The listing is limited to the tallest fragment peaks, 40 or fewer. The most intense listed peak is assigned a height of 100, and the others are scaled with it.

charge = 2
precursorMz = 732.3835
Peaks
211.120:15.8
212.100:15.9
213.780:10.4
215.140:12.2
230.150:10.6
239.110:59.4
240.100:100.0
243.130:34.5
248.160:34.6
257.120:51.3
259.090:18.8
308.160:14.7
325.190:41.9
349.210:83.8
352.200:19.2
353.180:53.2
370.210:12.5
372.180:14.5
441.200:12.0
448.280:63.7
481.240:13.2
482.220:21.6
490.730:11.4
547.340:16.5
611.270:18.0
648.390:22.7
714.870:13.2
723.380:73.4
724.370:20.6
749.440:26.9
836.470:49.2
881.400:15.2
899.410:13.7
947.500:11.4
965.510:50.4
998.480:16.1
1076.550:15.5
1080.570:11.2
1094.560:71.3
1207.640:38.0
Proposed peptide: QQIEESTTVVTTK
Conf.: high, 99%
Modified residues: none; Formula: C61H106N16O25; Calculated mass: 1462.7515 Da; Precursor mass error: +0.6 ppm; Share of listed intensity explained: 80%; Bonds covered: 10 of 12; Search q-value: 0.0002; Protein's organism: Rattus norvegicus; Observed mass: 1462.752 Da
Annotation: y2-H2O (230.150); b2-H2O (239.110); b2-NH3 (240.100); y2 (248.160); b2 (257.120); internal-EE (259.090); y3 (349.210); b3-H2O (352.200); b3-NH3 (353.180); b3 (370.210); y4 (448.280); b4-H2O (481.240); b4-NH3 (482.220); y5 (547.340); b5-NH3 (611.270); y6 (648.390); prec-H2O++ (723.380); y7 (749.440); y8 (836.470); b8-H2O (899.410); y9-H2O (947.500); y9 (965.510); b9-H2O (998.480); y10-H2O (1076.550); y10 (1094.560); y11 (1207.640)

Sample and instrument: Biological source: Rattus norvegicus. The protease used was trypsin. MS instrument: Q Exactive HF-X.